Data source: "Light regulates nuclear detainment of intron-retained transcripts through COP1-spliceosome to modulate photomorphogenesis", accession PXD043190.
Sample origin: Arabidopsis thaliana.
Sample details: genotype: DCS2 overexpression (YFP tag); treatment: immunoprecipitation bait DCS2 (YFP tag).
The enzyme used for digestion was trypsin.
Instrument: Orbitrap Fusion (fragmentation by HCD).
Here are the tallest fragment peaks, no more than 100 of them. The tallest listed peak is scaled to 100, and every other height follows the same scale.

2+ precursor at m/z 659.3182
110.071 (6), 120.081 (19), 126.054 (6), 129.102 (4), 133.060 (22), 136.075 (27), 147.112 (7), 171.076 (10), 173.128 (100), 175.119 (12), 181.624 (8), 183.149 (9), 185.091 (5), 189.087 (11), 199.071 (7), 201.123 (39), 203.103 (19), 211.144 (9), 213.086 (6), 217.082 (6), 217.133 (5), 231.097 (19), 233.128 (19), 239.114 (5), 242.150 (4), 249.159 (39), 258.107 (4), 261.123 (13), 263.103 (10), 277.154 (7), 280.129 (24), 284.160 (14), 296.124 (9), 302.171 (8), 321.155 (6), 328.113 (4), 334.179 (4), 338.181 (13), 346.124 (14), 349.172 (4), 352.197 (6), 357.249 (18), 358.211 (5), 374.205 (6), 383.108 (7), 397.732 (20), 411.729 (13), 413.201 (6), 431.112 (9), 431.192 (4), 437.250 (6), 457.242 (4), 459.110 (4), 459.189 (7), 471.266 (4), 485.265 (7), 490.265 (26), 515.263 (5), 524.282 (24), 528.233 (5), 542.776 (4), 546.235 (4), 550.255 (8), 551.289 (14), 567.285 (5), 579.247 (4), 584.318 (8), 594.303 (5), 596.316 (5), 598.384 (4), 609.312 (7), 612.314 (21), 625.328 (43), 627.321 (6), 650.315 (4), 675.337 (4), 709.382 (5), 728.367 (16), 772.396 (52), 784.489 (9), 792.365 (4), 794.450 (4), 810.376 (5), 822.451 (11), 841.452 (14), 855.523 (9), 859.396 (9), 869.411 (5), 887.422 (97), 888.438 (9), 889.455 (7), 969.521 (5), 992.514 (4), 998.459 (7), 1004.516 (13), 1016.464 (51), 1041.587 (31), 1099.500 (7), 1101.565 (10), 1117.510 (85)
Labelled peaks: 175.119 -> y1; 338.181 -> y2; 437.250 -> y3; 524.282 -> y4; 625.328 -> y5; 772.396 -> y6; 887.422 -> y7; 1016.464 -> y8; 1117.510 -> y9; 201.123 -> b2; 302.171 -> b3; 546.235 -> b5; 321.155 -> y2-NH3; 869.411 -> y7-H2O; 998.459 -> y8-H2O; 1099.500 -> y9-H2O; 550.255 -> y9-H2O++; 284.160 -> b3-H2O; 413.201 -> b4-H2O; 528.233 -> b5-H2O; 173.128 -> a2; 650.315 -> precursor-H2O++; 171.076 -> int TS-H2O; 189.087 -> int TS; 203.103 -> int TE-CO; 213.086 -> int TE-H2O; 231.097 -> int TE; 263.103 -> int DF; 328.113 -> int TED-H2O; 346.124 -> int TED; 120.081 -> immonium F; 136.075 -> immonium Y
Peptide: SLTEDFTSVYR
ID confidence: very strong, 99%
Alternatives: none in contention
PTMs: none | Molecular formula: C58H88N14O21 | Share of listed intensity explained: 54% | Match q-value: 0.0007 | Peptide ends: one end was not made by the enzyme | Residues whose order the peaks leave open: S1-L2